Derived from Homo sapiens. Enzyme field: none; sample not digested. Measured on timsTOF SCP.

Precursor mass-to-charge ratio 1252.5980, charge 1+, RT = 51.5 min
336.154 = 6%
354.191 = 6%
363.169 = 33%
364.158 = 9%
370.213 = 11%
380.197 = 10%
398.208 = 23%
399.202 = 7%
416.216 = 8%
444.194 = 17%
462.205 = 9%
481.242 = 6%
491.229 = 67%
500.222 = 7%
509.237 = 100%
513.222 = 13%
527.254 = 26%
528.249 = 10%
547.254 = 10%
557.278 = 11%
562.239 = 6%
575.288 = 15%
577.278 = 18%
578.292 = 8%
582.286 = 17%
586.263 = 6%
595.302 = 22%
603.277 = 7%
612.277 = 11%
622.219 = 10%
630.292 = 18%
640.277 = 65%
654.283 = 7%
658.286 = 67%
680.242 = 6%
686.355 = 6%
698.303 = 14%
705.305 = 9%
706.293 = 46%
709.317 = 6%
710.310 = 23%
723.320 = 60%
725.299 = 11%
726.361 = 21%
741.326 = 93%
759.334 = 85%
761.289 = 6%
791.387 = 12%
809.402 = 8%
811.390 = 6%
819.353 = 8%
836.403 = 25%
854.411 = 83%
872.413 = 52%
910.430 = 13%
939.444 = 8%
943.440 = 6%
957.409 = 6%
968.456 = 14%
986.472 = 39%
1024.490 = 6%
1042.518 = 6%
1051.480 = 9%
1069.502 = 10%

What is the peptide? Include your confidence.
EPATQMTLNTF
Certainty: 99%

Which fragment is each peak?
m/z 595.302: y5
m/z 726.361: y6
m/z 854.411: y7
m/z 399.202: b4
m/z 527.254: b5
m/z 658.286: b6
m/z 759.334: b7
m/z 872.413: b8
m/z 986.472: b9
m/z 363.169: y3-H2O
m/z 577.278: y5-H2O
m/z 578.292: y5-NH3
m/z 709.317: y6-NH3
m/z 836.403: y7-H2O
m/z 509.237: b5-H2O
m/z 640.277: b6-H2O
m/z 741.326: b7-H2O
m/z 968.456: b9-H2O
m/z 1069.502: b10-H2O
m/z 630.292: a6
m/z 398.208: int PATQ
m/z 462.205: int TQMT
m/z 528.249: b5 M+1

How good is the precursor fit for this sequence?
Computed m/z 1252.5878, giving +8.1 ppm error.

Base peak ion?
m/z 509.237, ion b5-H2O, the first 5 residues (EPATQ), charge 1+ after loss of water.

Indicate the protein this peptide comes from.
DNA-directed RNA polymerase II subunit RPB1 (POLR2A, P24928), residues 1097 to 1107.